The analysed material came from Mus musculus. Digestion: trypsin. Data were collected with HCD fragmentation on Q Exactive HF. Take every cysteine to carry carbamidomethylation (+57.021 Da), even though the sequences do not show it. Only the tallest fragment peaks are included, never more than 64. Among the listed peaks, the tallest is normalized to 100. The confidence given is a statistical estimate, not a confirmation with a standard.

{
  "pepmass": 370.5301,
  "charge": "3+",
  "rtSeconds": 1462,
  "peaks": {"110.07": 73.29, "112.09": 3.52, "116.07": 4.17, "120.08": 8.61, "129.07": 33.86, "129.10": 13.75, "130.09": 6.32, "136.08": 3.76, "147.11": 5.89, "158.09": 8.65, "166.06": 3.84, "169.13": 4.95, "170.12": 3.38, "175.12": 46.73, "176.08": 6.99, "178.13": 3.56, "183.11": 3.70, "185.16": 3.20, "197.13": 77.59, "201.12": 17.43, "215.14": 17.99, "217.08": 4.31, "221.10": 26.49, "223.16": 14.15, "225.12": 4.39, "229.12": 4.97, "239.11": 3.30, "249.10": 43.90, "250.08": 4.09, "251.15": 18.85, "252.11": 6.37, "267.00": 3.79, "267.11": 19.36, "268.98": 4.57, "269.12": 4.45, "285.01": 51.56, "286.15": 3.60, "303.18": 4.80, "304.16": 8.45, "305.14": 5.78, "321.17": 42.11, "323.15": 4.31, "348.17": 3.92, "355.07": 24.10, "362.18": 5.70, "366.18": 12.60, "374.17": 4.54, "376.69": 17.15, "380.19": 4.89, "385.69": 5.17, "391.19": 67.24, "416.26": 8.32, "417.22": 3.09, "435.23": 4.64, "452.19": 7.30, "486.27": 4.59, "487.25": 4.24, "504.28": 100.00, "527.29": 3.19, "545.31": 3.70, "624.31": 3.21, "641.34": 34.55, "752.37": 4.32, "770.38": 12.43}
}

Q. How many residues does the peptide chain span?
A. Residues: 9.

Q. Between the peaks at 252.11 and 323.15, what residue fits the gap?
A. It works out to 71.04, which fits alanine (A) (residue mass 71.04).

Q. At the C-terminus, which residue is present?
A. Arginine (R).

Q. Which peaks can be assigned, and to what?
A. y1 +R = 175.12, y2 +Q = 303.18, y3 +L = 416.26, y4 +E = 545.31, b2 +HN = 252.11, b3 +A = 323.15, b4 +E = 452.19, y1-NH3 = 158.09, y2-NH3 = 286.15, y4-H2O = 527.29, b3-H2O = 305.14, immonium H = 110.07, immonium R-NH3 = 112.09

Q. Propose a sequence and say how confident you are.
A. HNAELELQR
Conf.: firm, 99%
Alternatives: n/a
Likely also present: EIVEHLSER (3+, m/z 371.20): y2 = 304.16, y3 = 391.19, y4 = 504.28, y5 = 641.34, y6 = 770.38